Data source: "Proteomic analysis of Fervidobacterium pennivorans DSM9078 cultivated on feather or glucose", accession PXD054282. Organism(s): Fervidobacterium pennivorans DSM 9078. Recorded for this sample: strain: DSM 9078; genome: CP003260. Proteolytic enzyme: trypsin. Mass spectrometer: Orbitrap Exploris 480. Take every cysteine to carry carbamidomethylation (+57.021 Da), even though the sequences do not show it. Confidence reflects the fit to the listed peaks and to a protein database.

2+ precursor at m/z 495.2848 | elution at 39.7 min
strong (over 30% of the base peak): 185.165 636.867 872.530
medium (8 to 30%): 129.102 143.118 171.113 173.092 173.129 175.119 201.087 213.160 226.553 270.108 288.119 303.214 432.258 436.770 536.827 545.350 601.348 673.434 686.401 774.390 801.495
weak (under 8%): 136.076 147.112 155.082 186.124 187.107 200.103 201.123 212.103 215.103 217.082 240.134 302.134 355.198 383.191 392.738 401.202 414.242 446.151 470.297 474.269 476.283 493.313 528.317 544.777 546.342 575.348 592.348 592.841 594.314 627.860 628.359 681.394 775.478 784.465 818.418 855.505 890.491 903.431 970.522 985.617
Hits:
  VDSIVITSR - 0.90
Mods: none
Theoretical neutral mass: 988.5553 Da
Protein match: Membrane protein insertase YidC (yidC, H9UCU1)
Taxon: Fervidobacterium pennivorans
Order not fixed by the main ion series: I6-S8
Annotation: 175.119 y1, 575.348 y5, 775.478 y7, 476.283 y4, 215.103 b2, 890.491 y8, 187.107 a2, 302.134 b3